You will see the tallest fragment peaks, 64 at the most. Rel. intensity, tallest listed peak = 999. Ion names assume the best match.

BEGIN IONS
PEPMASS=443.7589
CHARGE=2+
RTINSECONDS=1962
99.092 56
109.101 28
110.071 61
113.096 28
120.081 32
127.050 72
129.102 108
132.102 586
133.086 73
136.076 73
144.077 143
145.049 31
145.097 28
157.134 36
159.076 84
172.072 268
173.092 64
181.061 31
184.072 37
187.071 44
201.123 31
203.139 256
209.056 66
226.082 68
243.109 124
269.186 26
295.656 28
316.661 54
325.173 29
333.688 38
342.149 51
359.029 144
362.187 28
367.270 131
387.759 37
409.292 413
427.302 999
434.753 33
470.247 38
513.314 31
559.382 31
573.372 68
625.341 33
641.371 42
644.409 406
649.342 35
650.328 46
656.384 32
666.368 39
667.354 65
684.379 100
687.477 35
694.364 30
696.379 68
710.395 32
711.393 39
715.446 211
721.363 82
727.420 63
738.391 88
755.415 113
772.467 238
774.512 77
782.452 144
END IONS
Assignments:
132.10  y1
203.14  y2
573.37  y5
644.41  y6
715.45  y7
772.47  y8
172.07  b2
243.11  b3
470.25  b5
684.38  b7
755.42  b8
226.08  b3-17
666.37  b7-18
667.35  b7-17
333.69  b7-18^2
738.39  b8-17
144.08  a2
656.38  a7
727.42  a8
434.75  prec-18^2
145.10  int. TA-28
173.09  int. TA
First choice: NGAARLTAL
Probability correct: 99%
Formula: C37H67N13O12
Calculated mass: 885.5032 Da
Error: +0.0 ppm
Share of listed intensity explained: 46%
Bond coverage: 7 of 8
Measured neutral mass: 885.503 Da
Order not shown by the fragments: L6-T7

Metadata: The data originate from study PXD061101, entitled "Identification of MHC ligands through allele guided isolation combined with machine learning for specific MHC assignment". Material from Homo sapiens was analysed. The study tests how the acetonitrile concentration used to elute MHC class I ligands from C18 cartridges changes which ligands are recovered, including modified peptides and allele-specific ligands. Immunoprecipitated MHC eluates from one cell line lysate were split and eluted with 5%, 20%, 35%, 50% acetonitrile or a sequential mix. The data also support a new MHC class I ligand prediction algorithm. Experimental condition: strain: LP-1; material: cell line MHC class I immunopeptides; extract: 50% acetonitrile C18 elution. No protease digestion was performed before the peptides were measured. Spectra were recorded on Q Exactive using HCD fragmentation.